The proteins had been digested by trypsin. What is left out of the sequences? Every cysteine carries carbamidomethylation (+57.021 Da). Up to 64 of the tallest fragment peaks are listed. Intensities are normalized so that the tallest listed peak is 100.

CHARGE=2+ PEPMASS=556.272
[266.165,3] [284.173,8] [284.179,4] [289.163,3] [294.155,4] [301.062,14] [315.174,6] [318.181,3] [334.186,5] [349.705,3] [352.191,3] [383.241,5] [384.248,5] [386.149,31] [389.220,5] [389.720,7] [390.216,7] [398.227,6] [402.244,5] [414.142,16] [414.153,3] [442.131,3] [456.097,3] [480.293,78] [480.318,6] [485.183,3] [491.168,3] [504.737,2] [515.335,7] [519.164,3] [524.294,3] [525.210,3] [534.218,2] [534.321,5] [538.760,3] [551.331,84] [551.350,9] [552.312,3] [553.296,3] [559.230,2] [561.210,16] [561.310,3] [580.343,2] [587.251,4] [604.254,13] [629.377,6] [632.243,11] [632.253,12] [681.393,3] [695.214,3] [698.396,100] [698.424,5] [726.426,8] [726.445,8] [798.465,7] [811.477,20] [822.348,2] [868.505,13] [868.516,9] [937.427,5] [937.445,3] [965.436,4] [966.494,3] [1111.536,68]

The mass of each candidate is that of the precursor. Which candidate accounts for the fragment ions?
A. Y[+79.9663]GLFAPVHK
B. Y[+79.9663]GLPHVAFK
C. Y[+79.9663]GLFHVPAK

Pick A, Y[+79.9663]GLFAPVHK. b and y ions matched to peaks: 13 for A, 7 for B and 9 for C.

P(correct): 99%
Peaks accounted for:
698.396	y6
551.331	y5
480.293	y4
1111.536	precursor
386.149	a3
811.477	y7
414.142	b3
561.210	b4
301.062	b2
604.254	a5
868.505	y8
632.253	b5
284.173	y2
389.220	internal GLFA
334.186	internal PVH
383.241	y3
965.436	b8
349.705	y6++
318.181	internal GLF